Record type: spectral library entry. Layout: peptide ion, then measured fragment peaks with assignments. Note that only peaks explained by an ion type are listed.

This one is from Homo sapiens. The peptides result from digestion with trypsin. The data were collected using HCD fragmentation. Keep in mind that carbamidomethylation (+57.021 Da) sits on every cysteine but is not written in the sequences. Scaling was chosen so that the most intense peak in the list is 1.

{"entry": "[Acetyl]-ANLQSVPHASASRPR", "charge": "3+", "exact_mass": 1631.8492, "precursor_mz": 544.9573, "mz_values": [101.070,175.118,200.103,210.087,211.072,216.098,228.099,235.119,242.150,272.173,311.172,323.171,329.183,341.184,441.242,480.760,481.256,489.766,539.301,574.306,582.816,637.849,638.331,646.846,673.380,694.886,703.387,744.406,751.908,760.414,881.471,961.504,978.540], "intensity_values": [0.07,0.06,0.10,0.11,0.14,0.05,0.71,0.07,0.03,0.04,0.03,0.05,0.04,0.21,0.08,0.06,0.08,0.90,0.17,0.08,1.00,0.06,0.26,0.74,0.06,0.05,0.70,0.07,0.07,0.15,0.04,0.08,0.10], "annotation": ["immonium Q","y(1)","a(2)","b(2)-H2O","b(2)-NH3","int QS","b(2)","int PH","int LQ","y(2)","int LQS-H2O","b(3)-H2O","int LQS","b(3)","y(8)++","y(9)-H2O++","y(9)-NH3++","y(9)++","y(10)++","y(11)-NH3++","y(11)++","y(12)-H2O++","y(12)-NH3++","y(12)++","y(6)","y(13)-NH3++","y(13)++","y(7)","y(14)-NH3++","y(14)++","y(8)","y(9)-NH3","y(9)"]}
Conf.: 99%

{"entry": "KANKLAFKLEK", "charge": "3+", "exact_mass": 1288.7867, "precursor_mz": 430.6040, "mz_values": [102.055,120.081,129.103,130.087,147.113,183.113,258.145,269.671,276.155,278.184,297.156,305.190,314.182,332.705,368.224,389.239,424.599,424.928,427.266,442.278,460.293,488.813,499.325,517.339,563.837,564.339,572.348,572.845,581.354,664.403,717.431,735.441,848.524], "intensity_values": [0.07,0.12,1.00,0.19,0.17,0.04,0.05,0.06,0.04,0.02,0.05,0.03,0.04,0.03,0.04,0.08,0.02,0.45,0.06,0.07,0.04,0.03,0.03,0.06,0.04,0.06,0.06,0.07,0.19,0.09,0.02,0.16,0.05], "annotation": ["immonium E","immonium F","y(1)-H2O","y(1)-NH3","y(1)","b(2)-NH3","y(2)-H2O","b(5)-NH3++","y(2)","b(5)++","b(3)-NH3","b(6)-NH3++","b(3)","y(5)++","y(6)++","y(3)","precursor-H2O+++","precursor-NH3+++","int ANKL","b(4)","int KLAF","y(8)++","y(4)-H2O","y(4)","b(10)-NH3++","b(10)-NH3++ 13C","b(10)++","y(10)-NH3++","y(10)++","y(5)","y(6)-H2O","y(6)","y(7)"]}
Conf.: 99%

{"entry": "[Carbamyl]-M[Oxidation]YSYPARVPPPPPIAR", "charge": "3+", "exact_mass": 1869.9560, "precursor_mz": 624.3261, "mz_values": [136.076,163.054,169.134,175.119,183.149,191.049,195.114,197.129,211.144,277.175,325.199,354.112,374.230,422.755,423.135,424.267,456.190,456.293,488.263,536.315,553.345,602.996,633.369,634.386,650.397,715.920,716.417,747.453,759.433,759.935,840.963,841.466,844.502,911.370,928.406,943.571,1010.437,1027.464], "intensity_values": [0.13,0.04,0.09,0.13,0.14,0.59,0.03,0.14,0.05,0.08,0.20,0.13,0.17,0.25,0.09,0.03,0.09,0.12,0.13,0.05,0.38,0.03,0.03,0.89,0.68,0.36,0.38,0.65,0.43,0.45,0.87,1.00,0.70,0.05,0.05,0.08,0.28,0.24], "annotation": ["immonium Y","a(1)","int VP-CO","y(1)","int PI-CO","b(1)","int PP","int VP","int PI","y(5)++","int PAR","b(2)","y(7)++","y(8)++","b(3)-H2O","int PARV","b(7)-NH3++","y(4)","int YPAR","y(5)-NH3","y(5)","precursor-CH4SO+++","y(6)-NH3","y(12)++","y(6)","y(13)++","y(13)++ 13C","y(7)","y(14)++","y(14)++ 13C","y(15)++","y(15)++ 13C","y(8)","b(7)-NH3","b(7)","y(9)","b(8)-NH3","b(8)"]}
Conf.: 99%

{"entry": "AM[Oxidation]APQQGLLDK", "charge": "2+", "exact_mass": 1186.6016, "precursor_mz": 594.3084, "mz_values": [84.045,84.081,86.097,101.071,129.102,130.086,147.113,155.081,191.085,219.080,226.118,262.142,290.117,299.170,354.178,375.223,411.198,425.215,449.753,485.270,488.309,524.283,545.328,562.308,637.364,656.365,673.389,784.423,801.450,898.500,951.521,952.533,969.537], "intensity_values": [0.02,0.08,0.06,0.06,0.15,0.05,0.12,0.17,0.10,0.99,0.20,0.14,0.29,0.02,0.09,0.10,0.02,0.02,0.27,0.08,0.03,0.03,0.15,0.08,0.03,0.09,0.10,0.08,0.10,1.00,0.02,0.03,0.54], "annotation": ["immonium Q-NH3","immonium K-NH3","immonium L/I","immonium Q","y(1)-H2O","y(1)-NH3","y(1)","b(2)-CH4SO","a(2)","b(2)","b(3)-CH4SO","y(2)","b(3)","int QGL","int PQQ","y(3)","int PQQG","int APQQ","y(8)++","y(9)++","y(4)","int PQQGL","y(5)","precursor-CH4SO++","int PQQGLL","y(6)-NH3","y(6)","y(7)-NH3","y(7)","y(8)","y(9)-H2O","y(9)-H2O 13C","y(9)"]}
Conf.: 99%